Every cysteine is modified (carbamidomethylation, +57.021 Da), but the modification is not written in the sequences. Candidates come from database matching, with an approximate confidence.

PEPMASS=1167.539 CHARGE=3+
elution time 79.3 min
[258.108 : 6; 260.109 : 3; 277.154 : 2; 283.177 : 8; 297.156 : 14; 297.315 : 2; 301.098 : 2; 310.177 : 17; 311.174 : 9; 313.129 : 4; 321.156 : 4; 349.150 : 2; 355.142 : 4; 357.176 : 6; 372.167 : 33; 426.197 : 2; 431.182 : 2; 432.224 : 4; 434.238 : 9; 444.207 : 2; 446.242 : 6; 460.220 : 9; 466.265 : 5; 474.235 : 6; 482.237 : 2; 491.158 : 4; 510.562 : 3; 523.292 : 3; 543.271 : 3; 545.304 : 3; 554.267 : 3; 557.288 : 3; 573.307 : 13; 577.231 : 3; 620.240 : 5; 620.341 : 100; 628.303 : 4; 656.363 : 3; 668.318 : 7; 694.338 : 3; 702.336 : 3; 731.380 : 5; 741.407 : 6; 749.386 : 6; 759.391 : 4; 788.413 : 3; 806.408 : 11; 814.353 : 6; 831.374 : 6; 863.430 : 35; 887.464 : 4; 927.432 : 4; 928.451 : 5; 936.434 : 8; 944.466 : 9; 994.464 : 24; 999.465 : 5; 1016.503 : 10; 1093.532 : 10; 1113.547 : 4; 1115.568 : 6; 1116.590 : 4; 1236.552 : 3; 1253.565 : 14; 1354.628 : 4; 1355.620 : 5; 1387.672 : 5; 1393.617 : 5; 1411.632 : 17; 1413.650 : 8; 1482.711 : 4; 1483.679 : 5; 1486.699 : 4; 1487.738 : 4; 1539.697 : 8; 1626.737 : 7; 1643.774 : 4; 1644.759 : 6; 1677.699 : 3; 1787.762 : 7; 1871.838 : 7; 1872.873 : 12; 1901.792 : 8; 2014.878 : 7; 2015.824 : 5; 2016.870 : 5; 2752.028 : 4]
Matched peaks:
310.177 y2 +YK
466.265 y4 +GV
523.292 y5 +G
620.341 y6 +P
749.386 y7 +E
806.408 y8 +G
863.430 y9 +G
432.224 y9++
994.464 y10 +M
1093.532 y11 +V
1253.565 y12 +C
1354.628 y13 +T
1411.632 y14 +G
1539.697 y16 +GA
1626.737 y17 +S
1901.792 y19 +DC
2014.878 y20 +I
372.167 b3 +NAW
668.318 b6 +PQA
831.374 b7 +Y
944.466 b8 +L
1387.672 b12
731.380 y7-H2O
1236.552 y12-NH3
1393.617 y14-H2O
355.142 b3-NH3
814.353 b7-NH3
927.432 b8-NH3
1113.547 b10-NH3
258.108 int. QE
260.109 int. CV
277.154 int. YL
297.156 int. PQA
311.174 int. PGGV
357.176 int. VQE
444.207 int. SVQE
460.220 int. PQAY
474.235 int. PGGVY
573.307 int. PQAYL
Best candidate: NAWPQAYLSVQEVIDCSGAGTCVMGGEPGGVYK
Probability: 0.99
Mods: only the fixed ones
Calculated mass: 3499.5847 Da
Explained intensity: 66%
Bond coverage: 21 of 32
Observed mass: 3499.595 Da

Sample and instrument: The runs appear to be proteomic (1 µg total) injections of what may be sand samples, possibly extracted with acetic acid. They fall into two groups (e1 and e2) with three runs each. Cleaved with trypsin. Fragmented by HCD.